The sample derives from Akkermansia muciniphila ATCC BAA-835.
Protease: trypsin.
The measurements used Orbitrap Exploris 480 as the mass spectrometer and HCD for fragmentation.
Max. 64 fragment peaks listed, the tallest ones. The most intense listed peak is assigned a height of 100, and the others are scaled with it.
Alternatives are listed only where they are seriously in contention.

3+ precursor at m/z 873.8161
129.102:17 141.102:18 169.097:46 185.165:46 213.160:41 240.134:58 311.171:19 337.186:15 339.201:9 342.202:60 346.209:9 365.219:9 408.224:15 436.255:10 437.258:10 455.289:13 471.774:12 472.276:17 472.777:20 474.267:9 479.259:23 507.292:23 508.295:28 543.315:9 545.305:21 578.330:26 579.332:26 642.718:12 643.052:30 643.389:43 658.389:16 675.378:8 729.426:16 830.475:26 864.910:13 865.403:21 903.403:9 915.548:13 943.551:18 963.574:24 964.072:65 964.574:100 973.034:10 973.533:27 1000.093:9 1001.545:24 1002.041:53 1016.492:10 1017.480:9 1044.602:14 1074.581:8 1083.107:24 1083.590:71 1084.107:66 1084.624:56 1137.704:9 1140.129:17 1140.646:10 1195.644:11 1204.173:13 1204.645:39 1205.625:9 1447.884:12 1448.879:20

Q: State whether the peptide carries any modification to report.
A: No, none.

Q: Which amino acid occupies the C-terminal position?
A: K = lysine.

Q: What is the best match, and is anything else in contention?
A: IVEIYGPESSGKTTLTLTAIAQAQK (near certain)

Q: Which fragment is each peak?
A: [(346.209, "y3"), (474.267, "y4"), (545.305, "y5"), (658.389, "y6"), (729.426, "y7"), (365.219, "y7++"), (830.475, "y8"), (943.551, "y9"), (1044.602, "y10"), (973.034, "y19++"), (1001.545, "y20++"), (213.160, "b2"), (342.202, "b3"), (455.289, "b4"), (675.378, "b6"), (129.102, "y1-H2O"), (185.165, "a2"), (1002.041, "y20++ isotope")]
Apparently also in the isolation window: APAAPAVPPVAAAPAAPAAPPAAAAPTIPLRPAGLGGGIK, 4+, precursor 872.50. Ions: b2 169.097, b3 240.134, b4 311.171, b5 408.224, b6 479.259, b7 578.330